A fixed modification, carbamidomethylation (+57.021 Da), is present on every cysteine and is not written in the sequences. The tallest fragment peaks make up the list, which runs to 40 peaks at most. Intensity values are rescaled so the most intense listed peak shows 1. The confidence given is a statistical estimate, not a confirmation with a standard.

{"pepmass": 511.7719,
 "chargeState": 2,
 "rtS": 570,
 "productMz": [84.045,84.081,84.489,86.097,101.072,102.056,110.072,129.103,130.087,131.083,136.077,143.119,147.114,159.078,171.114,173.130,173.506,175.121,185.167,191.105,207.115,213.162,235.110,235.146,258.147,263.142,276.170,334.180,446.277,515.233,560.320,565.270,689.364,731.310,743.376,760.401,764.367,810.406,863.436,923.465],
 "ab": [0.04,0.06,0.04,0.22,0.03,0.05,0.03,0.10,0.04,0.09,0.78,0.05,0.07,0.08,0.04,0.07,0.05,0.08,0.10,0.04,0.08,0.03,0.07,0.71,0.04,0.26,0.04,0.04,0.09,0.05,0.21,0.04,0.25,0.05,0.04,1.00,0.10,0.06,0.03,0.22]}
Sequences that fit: {"VYAENGITR": "99%"}
Mods: none
Monoisotopic mass: 1021.5193 Da
Precursor mass error: +9.8 ppm
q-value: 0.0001
Source protein: Glucose-6-phosphate 1-dehydrogenase (ZWF1, P11412)
Position in protein: 144-152
Protein's organism: Saccharomyces cerevisiae
Observed mass: 1021.529 Da
Order taken from the database: G6-I7
Peak assignments:
  84.045 E-H2O immonium
  86.097 L/I immonium
  102.056 E immonium
  136.077 Y immonium
  143.119 internal-GI-CO
  171.114 internal-GI
  175.121 y1
  207.115 internal-YA-CO
  235.110 internal-YA
  235.146 a2
  263.142 b2
  276.170 y2
  334.180 b3
  446.277 y4
  560.320 y5
  689.364 y6
  743.376 y7-NH3
  760.401 y7
  923.465 y8

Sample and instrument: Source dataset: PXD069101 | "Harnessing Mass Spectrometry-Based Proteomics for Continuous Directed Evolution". organism=Saccharomyces cerevisiae. Protease: trypsin. Fragmentation was carried out by HCD.